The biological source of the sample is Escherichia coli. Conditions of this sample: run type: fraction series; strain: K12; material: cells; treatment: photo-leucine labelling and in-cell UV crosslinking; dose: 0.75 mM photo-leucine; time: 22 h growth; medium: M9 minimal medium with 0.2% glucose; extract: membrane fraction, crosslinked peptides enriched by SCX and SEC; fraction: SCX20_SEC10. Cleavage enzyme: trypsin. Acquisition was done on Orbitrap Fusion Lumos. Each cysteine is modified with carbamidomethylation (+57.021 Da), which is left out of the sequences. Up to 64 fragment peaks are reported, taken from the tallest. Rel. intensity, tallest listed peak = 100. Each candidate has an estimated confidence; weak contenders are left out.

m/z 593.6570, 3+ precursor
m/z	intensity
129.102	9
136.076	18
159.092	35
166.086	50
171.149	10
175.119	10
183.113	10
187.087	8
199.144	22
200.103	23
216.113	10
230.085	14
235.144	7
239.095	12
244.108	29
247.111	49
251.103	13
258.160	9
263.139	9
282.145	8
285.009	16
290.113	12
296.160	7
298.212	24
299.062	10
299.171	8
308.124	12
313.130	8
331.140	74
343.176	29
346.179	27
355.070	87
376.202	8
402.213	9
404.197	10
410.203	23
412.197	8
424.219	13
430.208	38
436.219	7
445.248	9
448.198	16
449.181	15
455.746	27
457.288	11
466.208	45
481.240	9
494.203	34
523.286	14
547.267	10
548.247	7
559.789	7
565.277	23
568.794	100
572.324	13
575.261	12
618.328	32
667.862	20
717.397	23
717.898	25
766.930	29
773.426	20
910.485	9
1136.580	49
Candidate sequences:
1. VM(ox)VVVVPEHGGALKGDR (99%)
Modified residues: oxidation on M2
Chemical formula: C77H131N23O23S
Error: -1.0 ppm
Bonds covered: 8 of 16
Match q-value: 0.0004
Order not shown by the fragments: V1-M2, P7-E8, G10-D16
Fragment annotation:
129.102	9	unassigned
136.076	18	unassigned
159.092	35	unassigned
166.086	50	unassigned
171.149	10	unassigned
175.119	10	y1
183.113	10	b2-CH4SO
187.087	8	unassigned
199.144	22	unassigned
200.103	23	unassigned
216.113	10	unassigned
230.085	14	unassigned
235.144	7	unassigned
239.095	12	unassigned
244.108	29	unassigned
247.111	49	b2
251.103	13	unassigned
258.160	9	unassigned
263.139	9	unassigned
282.145	8	unassigned
285.009	16	unassigned
290.113	12	unassigned
296.160	7	unassigned
298.212	24	int. VVV
299.062	10	unassigned
299.171	8	int. GGAL
308.124	12	unassigned
313.130	8	unassigned
331.140	74	unassigned
343.176	29	unassigned
346.179	27	b3
355.070	87	unassigned
376.202	8	unassigned
402.213	9	unassigned
404.197	10	unassigned
410.203	23	unassigned
412.197	8	unassigned
424.219	13	unassigned
430.208	38	unassigned
436.219	7	unassigned
445.248	9	b4
448.198	16	unassigned
449.181	15	unassigned
455.746	27	y9++
457.288	11	unassigned
466.208	45	unassigned
481.240	9	unassigned
494.203	34	unassigned
523.286	14	unassigned
547.267	10	unassigned
548.247	7	unassigned
559.789	7	y11-H2O++
565.277	23	unassigned
568.794	100	y11++
572.324	13	precursor-CH4SO+++
575.261	12	unassigned
618.328	32	y12++
667.862	20	y13++
717.397	23	y14++
717.898	25	y14++ isotope
766.930	29	y15++
773.426	20	y8
910.485	9	y9
1136.580	49	y11